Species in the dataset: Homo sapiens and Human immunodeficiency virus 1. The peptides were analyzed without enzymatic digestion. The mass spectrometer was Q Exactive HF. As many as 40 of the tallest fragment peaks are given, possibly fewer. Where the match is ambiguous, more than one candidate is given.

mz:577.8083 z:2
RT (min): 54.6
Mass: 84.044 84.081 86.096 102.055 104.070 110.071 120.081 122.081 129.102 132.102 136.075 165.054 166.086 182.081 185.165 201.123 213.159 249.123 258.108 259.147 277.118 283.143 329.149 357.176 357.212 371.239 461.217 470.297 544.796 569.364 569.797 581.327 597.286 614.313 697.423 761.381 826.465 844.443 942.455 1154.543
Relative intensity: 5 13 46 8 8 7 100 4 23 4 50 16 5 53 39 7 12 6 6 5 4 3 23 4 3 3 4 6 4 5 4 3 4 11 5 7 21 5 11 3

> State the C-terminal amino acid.
Tyrosine, Y.

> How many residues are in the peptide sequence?
A total of 9 residues.

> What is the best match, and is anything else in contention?
VIKEVQEFY [high]

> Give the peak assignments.
182.08	y1
329.15	y2
942.46	y7
213.16	b2
470.30	b4
569.36	b5
697.42	b6
826.47	b7
185.17	a2
249.12	internal-EF-CO
258.11	internal-QE
277.12	internal-EF
357.18	internal-EVQ
357.21	internal-KEV
84.04	immonium E-H2O
84.08	immonium K-NH3
86.10	immonium L/I
102.06	immonium E
120.08	immonium F
136.08	immonium Y

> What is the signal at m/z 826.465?
m/z 826.465 is labelled b7, which refers to the first 7 residues (VIKEVQE), charge 1+.

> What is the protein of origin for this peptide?
CD9 antigen (CD9, P21926, Homo sapiens), residues 117 to 125.